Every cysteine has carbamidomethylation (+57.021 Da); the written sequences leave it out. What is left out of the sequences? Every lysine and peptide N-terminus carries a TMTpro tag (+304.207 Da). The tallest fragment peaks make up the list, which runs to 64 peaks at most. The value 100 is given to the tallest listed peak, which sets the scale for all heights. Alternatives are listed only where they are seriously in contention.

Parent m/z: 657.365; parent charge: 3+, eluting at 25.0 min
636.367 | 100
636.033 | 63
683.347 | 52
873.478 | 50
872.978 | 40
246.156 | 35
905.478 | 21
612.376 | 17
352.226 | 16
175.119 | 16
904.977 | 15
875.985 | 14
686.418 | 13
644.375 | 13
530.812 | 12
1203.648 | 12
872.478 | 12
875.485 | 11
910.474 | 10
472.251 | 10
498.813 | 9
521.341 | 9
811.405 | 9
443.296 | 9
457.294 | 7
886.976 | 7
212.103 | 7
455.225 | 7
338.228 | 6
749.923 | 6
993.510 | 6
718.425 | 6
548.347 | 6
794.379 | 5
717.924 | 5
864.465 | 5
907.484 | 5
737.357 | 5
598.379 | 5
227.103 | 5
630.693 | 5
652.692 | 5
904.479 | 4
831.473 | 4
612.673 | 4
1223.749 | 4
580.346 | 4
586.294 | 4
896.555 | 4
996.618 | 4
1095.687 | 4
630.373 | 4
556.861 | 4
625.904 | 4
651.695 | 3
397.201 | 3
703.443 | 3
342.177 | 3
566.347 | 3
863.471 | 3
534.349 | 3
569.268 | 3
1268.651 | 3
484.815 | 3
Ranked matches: {"RLEPLM[Oxidation]VQPNPEAR": 0.99}
Formula: C79[13C]7H145N23[15N]2O25S
Calculated mass: 1969.0740 Da
Backbone bonds with an ion: 9 of 13
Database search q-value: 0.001
Protein: Tubby-related protein 3 (Tulp3, O88413)
Protein positions: 43-56
Precursor neutral mass: 1969.073 Da
Peak identities: 175.119 y1 | 246.156 y2 | 342.177 y6^2 | 352.226 b3^2 | 397.201 y7-18^2 | 455.225 y4-17 | 457.294 b5^2 | 472.251 y4 | 530.812 b6^2 | 569.268 y5-17 | 580.346 b7^2 | 586.294 y5 | 636.033 p-64^3 | 636.367 p-64^3 isotope | 644.375 b8^2 | 651.695 p-17^3 | 683.347 y6 | 686.418 b3-17 | 703.443 b3 | 749.923 b10^2 | 794.379 y7-17 | 811.405 y7 | 896.555 b5-17 | 910.474 y8 | 993.510 y9-64 | 996.618 b6-64 | 1095.687 b7-64 | 1203.648 y11-64 | 1223.749 b8-64

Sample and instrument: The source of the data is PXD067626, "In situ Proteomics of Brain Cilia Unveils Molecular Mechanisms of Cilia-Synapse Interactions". The sample was obtained from Mus musculus. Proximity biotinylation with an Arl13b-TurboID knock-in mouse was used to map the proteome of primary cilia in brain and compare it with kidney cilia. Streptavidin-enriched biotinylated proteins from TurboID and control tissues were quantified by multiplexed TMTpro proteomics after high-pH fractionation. Recorded for this sample: extract: streptavidin-enriched biotinylated proteins; fraction: fraction 6. The peptides result from digestion with trypsin. MS2 fragmentation method: HCD.